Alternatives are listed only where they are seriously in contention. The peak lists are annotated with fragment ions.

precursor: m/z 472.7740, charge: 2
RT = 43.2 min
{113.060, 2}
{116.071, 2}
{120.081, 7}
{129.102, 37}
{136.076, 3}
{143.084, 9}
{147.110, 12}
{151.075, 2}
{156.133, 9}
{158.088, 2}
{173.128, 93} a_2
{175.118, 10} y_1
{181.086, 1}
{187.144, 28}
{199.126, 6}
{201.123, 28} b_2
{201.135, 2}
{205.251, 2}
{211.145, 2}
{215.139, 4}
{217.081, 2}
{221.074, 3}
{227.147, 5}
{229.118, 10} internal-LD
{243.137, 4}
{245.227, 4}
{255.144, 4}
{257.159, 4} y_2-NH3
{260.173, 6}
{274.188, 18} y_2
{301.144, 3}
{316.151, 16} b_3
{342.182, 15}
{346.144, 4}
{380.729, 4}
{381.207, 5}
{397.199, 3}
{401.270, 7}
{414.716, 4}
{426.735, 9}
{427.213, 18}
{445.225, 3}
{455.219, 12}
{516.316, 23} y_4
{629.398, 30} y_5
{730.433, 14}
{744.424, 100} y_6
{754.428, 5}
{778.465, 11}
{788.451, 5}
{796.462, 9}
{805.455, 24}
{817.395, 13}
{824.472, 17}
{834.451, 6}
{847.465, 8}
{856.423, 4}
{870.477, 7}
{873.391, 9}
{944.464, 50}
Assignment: SLDLLEVR [strong]
Modified residues: none
Elemental formula: C41H73N11O14
Error: -0.4 ppm

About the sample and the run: The protease here was trypsin.